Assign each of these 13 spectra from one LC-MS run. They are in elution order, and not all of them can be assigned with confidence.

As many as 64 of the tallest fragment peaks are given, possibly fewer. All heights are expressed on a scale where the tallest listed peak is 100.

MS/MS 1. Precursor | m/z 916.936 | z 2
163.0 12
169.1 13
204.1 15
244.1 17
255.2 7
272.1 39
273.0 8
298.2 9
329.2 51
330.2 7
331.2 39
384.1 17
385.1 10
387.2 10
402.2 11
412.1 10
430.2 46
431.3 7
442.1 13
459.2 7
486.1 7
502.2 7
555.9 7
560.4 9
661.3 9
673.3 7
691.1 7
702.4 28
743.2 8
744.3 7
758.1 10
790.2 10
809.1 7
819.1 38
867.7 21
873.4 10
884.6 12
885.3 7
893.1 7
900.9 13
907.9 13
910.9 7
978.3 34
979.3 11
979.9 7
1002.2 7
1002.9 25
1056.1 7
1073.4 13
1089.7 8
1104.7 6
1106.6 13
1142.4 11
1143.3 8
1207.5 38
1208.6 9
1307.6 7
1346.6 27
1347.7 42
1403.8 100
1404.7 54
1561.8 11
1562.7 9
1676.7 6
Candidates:
1) [Carbamidomethyl]-VDGTPVTQGMETTQPSK: medium
Peak assignments:
ion	m/z
a2	244.1
b2-NH3	255.2
b2	272.1
b3	329.2
y3	331.2
a4	402.2
b4-H2O	412.1
b4	430.2
b4 isotope	431.3
y4	459.2
y5	560.4
y6	661.3
y13++	702.4
prec-H2O++	907.9
y9	978.3
y9 isotope	979.3
y10	1106.6
y11	1207.5
y11 isotope	1208.6
a13	1346.6
y13	1403.8
y13 isotope	1404.7
y15	1561.8
y15 isotope	1562.7
y16	1676.7

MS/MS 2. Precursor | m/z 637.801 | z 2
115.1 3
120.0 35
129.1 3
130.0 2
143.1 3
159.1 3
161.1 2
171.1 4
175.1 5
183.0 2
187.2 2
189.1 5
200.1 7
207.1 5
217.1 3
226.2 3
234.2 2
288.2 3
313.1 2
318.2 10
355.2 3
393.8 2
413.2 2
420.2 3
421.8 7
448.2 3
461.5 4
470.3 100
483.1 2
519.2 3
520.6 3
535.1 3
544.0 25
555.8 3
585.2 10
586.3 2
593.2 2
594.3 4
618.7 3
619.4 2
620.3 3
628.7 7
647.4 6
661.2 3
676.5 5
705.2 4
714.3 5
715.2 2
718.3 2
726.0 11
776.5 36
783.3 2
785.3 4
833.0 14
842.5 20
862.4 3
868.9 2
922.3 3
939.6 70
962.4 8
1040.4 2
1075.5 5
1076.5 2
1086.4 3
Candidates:
1) STFPGAEHC[Carbamidomethyl]LR: high
Peak assignments:
ion	m/z
imm. F	120.0
a2	161.1
b2-H2O	171.1
y1	175.1
b2	189.1
y2	288.2
b3-H2O	318.2
y7++	421.8
y3	448.2
y8++	470.3
y9++	544.0
y4	585.2
y4 isotope	586.3
y10++	594.3
y5	714.3
y5 isotope	715.2
y6	785.3
y7	842.5
y8	939.6
y9	1086.4

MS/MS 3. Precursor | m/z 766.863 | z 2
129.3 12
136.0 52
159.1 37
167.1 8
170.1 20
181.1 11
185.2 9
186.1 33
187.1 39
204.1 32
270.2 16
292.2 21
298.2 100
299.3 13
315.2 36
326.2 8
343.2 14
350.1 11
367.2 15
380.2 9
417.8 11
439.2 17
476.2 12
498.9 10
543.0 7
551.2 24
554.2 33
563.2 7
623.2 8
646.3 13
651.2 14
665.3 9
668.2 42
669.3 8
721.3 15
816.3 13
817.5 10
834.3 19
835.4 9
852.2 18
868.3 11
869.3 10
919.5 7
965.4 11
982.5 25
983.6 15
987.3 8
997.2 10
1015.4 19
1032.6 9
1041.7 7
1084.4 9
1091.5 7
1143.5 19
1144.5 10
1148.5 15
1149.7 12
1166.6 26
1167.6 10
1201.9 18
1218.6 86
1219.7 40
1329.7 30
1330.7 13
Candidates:
1) WKPPMIDNPSYQG: fairly high
Peak assignments:
ion	m/z
imm. Y	136.0
y2-H2O	186.1
y2-NH3	187.1
y2	204.1
b2-NH3	298.2
b2	315.2
y3-NH3	350.1
y3	367.2
y5	551.2
b5-NH3	623.2
y6	665.3
b7	868.3
b8	982.5
b8 isotope	983.6
b10-H2O	1148.5
b10	1166.6
b10 isotope	1167.6
y11	1218.6
y11 isotope	1219.7
b11	1329.7
b11 isotope	1330.7

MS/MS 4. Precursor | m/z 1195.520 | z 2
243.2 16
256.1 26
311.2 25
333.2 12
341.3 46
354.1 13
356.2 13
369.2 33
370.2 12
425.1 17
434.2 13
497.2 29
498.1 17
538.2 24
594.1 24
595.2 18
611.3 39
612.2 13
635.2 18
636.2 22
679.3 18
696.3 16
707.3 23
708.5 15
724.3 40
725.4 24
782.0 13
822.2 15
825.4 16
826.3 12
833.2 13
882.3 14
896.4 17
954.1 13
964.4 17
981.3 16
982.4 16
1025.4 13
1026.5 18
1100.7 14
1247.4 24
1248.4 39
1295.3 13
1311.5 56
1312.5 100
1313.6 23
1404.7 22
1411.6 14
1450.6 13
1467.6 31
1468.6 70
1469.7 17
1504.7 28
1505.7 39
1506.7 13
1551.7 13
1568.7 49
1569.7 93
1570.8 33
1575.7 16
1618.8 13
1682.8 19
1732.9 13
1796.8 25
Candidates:
1) S[Phospho]VSIQNITGVGNDENM[Oxidation]SNTWK: medium
2) SVS[Phospho]IQNITGVGNDENM[Oxidation]SNTWK: very low
Peak assignments for the first candidate:
ion	m/z
b3-H3PO4	256.1
y2	333.2
b3	354.1
b4-H3PO4	369.2
b4-H3PO4 isotope	370.2
y3	434.2
b5-H3PO4	497.2
b6-H3PO4	611.3
b6-H3PO4 isotope	612.2
y5	635.2
b7-H3PO4	724.3
b7-H3PO4 isotope	725.4
b7	822.2
b8-H3PO4	825.4
b9-H3PO4	882.3
y7	896.4
y8	1025.4
y11	1311.5
y13-NH3	1450.6
y13	1467.6
y14-NH3	1551.7
y14	1568.7

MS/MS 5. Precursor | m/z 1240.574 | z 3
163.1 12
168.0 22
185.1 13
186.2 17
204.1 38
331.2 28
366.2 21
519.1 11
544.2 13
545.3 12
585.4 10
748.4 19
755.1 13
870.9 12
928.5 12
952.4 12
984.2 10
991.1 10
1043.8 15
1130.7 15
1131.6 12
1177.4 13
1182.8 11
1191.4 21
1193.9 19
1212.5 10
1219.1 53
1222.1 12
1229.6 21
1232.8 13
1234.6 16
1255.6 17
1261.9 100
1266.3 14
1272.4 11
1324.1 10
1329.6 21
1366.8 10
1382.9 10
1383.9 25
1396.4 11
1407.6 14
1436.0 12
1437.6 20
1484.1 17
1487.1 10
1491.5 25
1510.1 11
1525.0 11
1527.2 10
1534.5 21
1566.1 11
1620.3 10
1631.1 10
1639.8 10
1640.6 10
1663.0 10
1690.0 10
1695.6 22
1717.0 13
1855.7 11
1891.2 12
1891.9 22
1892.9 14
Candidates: unidentified

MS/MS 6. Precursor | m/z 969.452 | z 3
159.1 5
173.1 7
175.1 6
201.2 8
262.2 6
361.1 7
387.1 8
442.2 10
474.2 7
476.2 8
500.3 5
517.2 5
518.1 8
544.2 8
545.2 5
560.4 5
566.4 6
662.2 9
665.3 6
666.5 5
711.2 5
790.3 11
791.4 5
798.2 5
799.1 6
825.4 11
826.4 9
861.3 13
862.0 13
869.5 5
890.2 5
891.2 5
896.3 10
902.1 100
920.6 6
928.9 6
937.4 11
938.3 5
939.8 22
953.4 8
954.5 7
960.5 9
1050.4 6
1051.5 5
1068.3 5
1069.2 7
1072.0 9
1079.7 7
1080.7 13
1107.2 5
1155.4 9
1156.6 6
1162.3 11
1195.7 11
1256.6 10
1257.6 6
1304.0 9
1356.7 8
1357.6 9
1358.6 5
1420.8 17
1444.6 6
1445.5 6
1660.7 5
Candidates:
1) SIFSGIGSTAEPVSQSTTSDYQ[Deamidated]WDVSR: low
2) SIFSGIGSTAEPVSQ[Deamidated]STTSDYQWDVSR: very low
3) SIFSGIGSTAEPVSQSTTSDYQWDVSR as its M+1 isotope: very low
Peak assignments for the first candidate:
ion	m/z
imm. W	159.1
a2	173.1
y1	175.1
b2	201.2
y2	262.2
y3	361.1
b5-H2O	474.2
y4	476.2
y5 or b7	662.2
b17++	825.4
y16++	928.9
y7-NH3	937.4
y7-NH3 isotope	938.3
b11	1050.4
y19++	1079.7
b26-H2O++	1357.6
b15-NH3	1444.6
y14	1660.7

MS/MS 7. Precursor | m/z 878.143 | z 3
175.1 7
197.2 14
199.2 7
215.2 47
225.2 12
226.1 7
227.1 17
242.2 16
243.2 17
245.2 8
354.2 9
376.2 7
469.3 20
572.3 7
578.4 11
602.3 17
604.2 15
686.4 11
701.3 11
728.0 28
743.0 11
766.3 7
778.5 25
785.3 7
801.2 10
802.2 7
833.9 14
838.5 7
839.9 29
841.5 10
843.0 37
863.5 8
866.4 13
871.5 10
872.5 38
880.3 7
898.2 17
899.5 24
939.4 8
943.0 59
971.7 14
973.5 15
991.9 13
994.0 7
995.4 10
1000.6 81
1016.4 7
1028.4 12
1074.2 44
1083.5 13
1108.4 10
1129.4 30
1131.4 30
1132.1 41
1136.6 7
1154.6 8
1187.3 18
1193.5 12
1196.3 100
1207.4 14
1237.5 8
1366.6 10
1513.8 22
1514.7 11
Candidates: unknown

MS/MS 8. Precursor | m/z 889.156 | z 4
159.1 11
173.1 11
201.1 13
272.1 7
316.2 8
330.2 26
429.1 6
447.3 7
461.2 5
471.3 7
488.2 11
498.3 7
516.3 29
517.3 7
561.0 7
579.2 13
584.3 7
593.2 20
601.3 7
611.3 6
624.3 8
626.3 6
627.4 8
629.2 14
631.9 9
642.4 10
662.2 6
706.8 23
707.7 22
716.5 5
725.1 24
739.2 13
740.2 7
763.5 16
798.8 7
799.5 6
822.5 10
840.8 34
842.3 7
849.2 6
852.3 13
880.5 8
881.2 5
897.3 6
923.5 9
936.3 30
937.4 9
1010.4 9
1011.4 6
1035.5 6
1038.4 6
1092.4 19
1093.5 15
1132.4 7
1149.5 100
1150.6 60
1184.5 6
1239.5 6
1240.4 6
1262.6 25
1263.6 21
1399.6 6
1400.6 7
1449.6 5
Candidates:
1) PVNC[Carbamidomethyl]HQYDGLVELATIC[Carbamidomethyl]ALC[Carbamidomethyl]NDSALDYNEAK: high
Peak assignments:
ion	m/z
y2-NH3	201.1
y3-NH3	330.2
y4	461.2
b4	471.3
b10++	593.2
y5	624.3
b11++	642.4
b12++	706.8
y6	739.2
y6 isotope	740.2
b13++	763.5
b14++	798.8
b15-H2O++ or b15-NH3++	840.8
y7	852.3
y8	923.5
y9	1010.4
y9 isotope	1011.4
b20-H2O++ or b20-NH3++	1149.5
b10	1184.5
y11	1239.5
y11 isotope	1240.4
y12	1399.6

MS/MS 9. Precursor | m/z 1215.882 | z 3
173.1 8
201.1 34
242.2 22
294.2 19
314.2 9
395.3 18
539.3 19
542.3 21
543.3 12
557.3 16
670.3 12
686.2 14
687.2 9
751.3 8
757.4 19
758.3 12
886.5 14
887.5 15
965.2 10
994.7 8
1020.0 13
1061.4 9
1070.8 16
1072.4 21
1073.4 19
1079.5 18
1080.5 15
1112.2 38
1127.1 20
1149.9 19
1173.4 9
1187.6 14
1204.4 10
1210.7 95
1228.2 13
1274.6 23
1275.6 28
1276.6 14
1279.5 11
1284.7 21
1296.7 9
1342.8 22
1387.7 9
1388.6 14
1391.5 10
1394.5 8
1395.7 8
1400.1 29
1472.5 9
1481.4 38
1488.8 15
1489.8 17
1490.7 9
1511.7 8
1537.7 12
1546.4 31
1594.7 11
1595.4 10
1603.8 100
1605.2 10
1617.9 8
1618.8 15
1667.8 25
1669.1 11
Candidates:
1) EALKDEYDDLSDLTAAQQETLSDWESQFTFK with a sodium ion in place of a proton (+21.982 Da) (unlocalised): fairly high
Peak assignments:
ion	m/z
a2	173.1
b2	201.1
y2	294.2
b3	314.2
y3	395.3
b5-H2O	539.3
y4	542.3
b5	557.3
y5	670.3
y6	757.4
y7	886.5
b9-H2O	1061.4
y8	1072.4
b9 or b19++	1079.5
y9	1187.6
y10	1274.6
b11	1279.5
y11	1387.7
a12	1388.6
y12 or b26++	1488.8
b13-H2O	1511.7
b29-H2O++	1667.8

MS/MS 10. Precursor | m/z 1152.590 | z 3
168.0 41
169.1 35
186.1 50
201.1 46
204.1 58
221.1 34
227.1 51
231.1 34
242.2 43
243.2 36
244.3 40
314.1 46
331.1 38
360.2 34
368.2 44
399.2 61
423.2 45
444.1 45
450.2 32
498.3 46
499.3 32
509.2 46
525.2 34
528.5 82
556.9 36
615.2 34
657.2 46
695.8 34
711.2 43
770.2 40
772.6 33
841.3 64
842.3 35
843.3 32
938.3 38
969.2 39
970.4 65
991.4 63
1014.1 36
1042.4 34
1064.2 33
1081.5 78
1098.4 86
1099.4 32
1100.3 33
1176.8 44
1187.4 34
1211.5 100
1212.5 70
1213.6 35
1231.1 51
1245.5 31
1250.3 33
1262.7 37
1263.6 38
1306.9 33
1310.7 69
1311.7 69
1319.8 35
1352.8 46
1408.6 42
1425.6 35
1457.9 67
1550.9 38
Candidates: no reliable match

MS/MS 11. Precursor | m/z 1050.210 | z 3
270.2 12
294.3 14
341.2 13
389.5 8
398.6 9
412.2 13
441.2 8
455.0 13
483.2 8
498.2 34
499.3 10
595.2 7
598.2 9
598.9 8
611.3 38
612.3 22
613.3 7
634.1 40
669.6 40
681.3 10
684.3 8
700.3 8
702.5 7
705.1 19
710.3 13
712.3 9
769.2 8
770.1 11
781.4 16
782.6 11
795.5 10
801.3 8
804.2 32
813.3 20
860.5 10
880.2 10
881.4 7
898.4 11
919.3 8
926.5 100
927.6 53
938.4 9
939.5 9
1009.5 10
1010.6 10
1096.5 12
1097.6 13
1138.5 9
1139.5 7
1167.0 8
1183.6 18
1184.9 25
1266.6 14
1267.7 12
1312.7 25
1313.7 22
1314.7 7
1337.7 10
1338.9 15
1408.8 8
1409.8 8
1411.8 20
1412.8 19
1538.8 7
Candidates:
1) [Carbamidomethyl]-RTGPAATTLPDGAAAESLVESSEVAVIGFFK: low
Peak assignments:
ion	m/z
y2	294.3
y3	441.2
y4	498.2
y4 isotope	499.3
b12++	598.2
y5 or b6	611.3
b13++	634.1
b14++	669.6
b15++	705.1
y6	710.3
b7	712.3
b16++	769.2
y7	781.4
b8-H2O	795.5
b8 or b17++	813.3
b18-H2O++	860.5
b19++	919.3
b9	926.5
b9 isotope	927.6
y9	1009.5
y10	1096.5
b11	1138.5
b11 isotope	1139.5
y11	1183.6
b24++	1184.9
b13	1266.6
b13 isotope	1267.7
y12	1312.7
y12 isotope	1313.7
b14	1337.7
b15	1408.8
y13	1411.8
y13 isotope	1412.8

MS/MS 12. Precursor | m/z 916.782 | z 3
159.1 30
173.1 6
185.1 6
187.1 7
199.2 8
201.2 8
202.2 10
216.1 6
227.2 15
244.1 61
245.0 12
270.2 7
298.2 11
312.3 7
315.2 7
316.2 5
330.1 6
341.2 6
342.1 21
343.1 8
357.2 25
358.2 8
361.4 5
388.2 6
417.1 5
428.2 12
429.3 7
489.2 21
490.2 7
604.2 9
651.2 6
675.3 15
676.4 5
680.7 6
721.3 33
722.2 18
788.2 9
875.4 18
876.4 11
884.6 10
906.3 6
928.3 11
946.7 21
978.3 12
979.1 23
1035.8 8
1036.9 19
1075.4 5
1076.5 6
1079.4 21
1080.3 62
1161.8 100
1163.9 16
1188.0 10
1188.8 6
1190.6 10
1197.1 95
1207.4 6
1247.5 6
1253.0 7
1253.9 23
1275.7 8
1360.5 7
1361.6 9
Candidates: no reliable match

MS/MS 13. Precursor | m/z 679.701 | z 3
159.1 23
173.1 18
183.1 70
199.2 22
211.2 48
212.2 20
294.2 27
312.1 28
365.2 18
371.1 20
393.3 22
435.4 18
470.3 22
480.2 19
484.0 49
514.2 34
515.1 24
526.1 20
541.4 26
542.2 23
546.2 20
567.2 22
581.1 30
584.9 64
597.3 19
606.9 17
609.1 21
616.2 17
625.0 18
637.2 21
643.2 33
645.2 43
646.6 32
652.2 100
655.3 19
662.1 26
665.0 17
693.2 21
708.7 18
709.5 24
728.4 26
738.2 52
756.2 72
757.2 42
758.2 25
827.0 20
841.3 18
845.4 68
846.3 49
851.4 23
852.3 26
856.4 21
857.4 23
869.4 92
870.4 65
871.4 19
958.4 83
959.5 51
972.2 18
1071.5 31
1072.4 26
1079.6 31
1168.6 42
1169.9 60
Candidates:
1) FGHAETLLPLLSLMGYFK: high
Peak assignments:
ion	m/z
y2	294.2
b8++	435.4
b9++	484.0
y4	514.2
y10++	584.9
b11++	597.3
b6	643.2
y5	645.2
b7	756.2
b7 isotope	757.2
y7	845.4
b8-H2O	851.4
b8	869.4
b8 isotope	870.4
y8	958.4
y8 isotope	959.5
y9	1071.5
y9 isotope	1072.4
b10	1079.6
y10	1168.6

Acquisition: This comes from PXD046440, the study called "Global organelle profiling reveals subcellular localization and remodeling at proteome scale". The study covers Homo sapiens and Human coronavirus OC43. Experimental condition: strain: HEK293; material: cells. Enzyme: trypsin. Tandem mass spectra were obtained on Orbitrap Fusion Lumos by means of HCD fragmentation. Fragment tolerance: 0.5 m/z.